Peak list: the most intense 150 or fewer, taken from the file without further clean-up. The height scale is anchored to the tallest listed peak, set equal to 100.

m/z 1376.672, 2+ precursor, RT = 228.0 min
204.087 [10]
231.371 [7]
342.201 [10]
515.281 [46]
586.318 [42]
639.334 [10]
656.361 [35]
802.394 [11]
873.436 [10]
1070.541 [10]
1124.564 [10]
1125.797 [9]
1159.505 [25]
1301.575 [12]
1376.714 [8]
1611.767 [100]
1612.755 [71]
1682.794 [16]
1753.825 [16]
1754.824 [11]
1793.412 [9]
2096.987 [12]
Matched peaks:
515.28 y5
586.32 y6 +A
802.39 y8 +TD
873.44 y9 +A
1159.51 y13
1301.58 y15 +AA
1611.77 y19
1682.79 y20 +A
1753.83 y21 +A
2096.99 y26
342.20 b3 +DLI
656.36 b6 +TNV
1070.54 b12
639.33 b6-NH3
1124.56 b13-NH3
1754.82 y21 13C
Hits: {"DLITNVGSGAAAAPAAAAAGGGDATDAPAAEK": "90%"}
PTMs: none
Molecular formula: C114H186N34O45
Share of listed intensity explained: 77%
Backbone bonds with an ion: 11 of 31
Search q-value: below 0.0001
Observed mass: 2751.329 Da
Stretches of unproven order: D1-I3, T4-V6, G7-A11, P14-A17, G20-D23, T25-D26, P28-K32

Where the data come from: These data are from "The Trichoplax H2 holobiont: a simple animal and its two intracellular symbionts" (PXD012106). The material is from Trichoplax sp. H2. Conditions of this sample: material: whole animals. The enzyme used for digestion was trypsin. Acquired on Q Exactive with HCD.